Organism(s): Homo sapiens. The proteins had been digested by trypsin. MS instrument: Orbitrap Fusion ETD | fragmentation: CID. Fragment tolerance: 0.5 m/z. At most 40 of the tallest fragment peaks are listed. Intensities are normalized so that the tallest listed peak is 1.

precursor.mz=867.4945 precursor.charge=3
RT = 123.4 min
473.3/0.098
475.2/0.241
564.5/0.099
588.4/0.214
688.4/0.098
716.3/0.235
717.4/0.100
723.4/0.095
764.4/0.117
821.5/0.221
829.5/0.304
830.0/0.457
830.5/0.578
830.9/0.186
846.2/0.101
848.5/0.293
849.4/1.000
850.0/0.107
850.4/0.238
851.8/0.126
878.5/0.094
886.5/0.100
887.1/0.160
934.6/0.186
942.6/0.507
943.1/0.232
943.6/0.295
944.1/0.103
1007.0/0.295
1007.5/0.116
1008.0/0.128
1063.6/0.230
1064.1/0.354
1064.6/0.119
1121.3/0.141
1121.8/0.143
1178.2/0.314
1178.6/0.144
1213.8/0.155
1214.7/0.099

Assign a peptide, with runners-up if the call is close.
1. NK[iTRAQ8plex]ILTATVDNANVLLQIDNAR, confident, 99%

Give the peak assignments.
  473.3 b(6)²⁺
  475.2 y(4)
  588.4 y(5)
  688.4 b(10)²⁺
  716.3 y(6)
  717.4 y(6) iso1
  723.4 b(11)²⁺
  829.5 y(7)
  830.5 b(13)²⁺
  886.5 b(14)²⁺
  942.6 y(8)
  943.1 b(15)²⁺
  1007.0 b(16)²⁺
  1063.6 b(17)²⁺
  1121.3 b(18)²⁺
  1178.2 b(19)²⁺
  1213.8 b(20)²⁺

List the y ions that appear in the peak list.
y4, y5, y6, y7 and y8.

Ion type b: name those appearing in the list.
b6, b10, b11, b13, b14, b15, b16, b17, b18, b19 and b20.

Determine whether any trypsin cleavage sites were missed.
missed=1; after K2.